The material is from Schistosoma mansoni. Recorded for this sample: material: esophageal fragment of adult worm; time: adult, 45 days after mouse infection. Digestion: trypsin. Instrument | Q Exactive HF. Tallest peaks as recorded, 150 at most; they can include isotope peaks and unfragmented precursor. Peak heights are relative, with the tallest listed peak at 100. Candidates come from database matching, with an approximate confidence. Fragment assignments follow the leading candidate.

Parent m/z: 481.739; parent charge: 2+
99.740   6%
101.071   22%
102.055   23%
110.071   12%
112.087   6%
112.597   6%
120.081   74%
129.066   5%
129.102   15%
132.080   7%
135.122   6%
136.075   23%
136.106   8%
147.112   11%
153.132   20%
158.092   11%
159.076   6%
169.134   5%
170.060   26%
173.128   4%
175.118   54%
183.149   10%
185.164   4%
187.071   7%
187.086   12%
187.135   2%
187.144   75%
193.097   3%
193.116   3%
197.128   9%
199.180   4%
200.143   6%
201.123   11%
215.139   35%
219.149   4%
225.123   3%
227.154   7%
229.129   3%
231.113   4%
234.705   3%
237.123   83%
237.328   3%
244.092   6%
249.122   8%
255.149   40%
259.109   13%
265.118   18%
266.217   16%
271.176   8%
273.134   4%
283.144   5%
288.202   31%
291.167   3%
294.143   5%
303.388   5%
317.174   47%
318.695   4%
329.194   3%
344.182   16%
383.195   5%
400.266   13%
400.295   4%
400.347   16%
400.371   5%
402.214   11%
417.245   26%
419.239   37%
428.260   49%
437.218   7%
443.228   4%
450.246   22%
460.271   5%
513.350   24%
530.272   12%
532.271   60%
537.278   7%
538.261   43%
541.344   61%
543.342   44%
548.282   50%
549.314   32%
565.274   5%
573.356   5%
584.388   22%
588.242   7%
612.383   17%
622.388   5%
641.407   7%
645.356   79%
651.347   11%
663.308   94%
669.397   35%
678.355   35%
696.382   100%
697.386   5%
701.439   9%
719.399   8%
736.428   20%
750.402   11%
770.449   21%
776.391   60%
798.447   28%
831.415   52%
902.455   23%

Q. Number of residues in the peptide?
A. It has 7 residues.

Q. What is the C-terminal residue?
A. That is arginine (R).

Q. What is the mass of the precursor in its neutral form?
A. 961.463 Da; that is (m/z − 1.00728) times 2.

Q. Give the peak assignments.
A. 175.118: y1 | 419.239: y3 | 548.282: y4 | 663.308: y5 | 776.391: y6 | 158.092: y1-NH3 | 402.214: y3-NH3 | 530.272: y4-H2O | 102.055: E immonium | 112.087: R-NH3 immonium | 120.081: F immonium

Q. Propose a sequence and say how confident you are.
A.
1) WIDEPFR	99%
Looks chimeric with: RATVLAGELDELR (3+, m/z 481.60): 288.202: y2 | 329.194: b3 | 417.245: y3 | 428.260: b4 | 532.271: y4 | 541.344: b5 | 612.383: b6 | 645.356: y5 | 669.397: b7 | 798.447: b8 | 831.415: y7 | 902.455: y8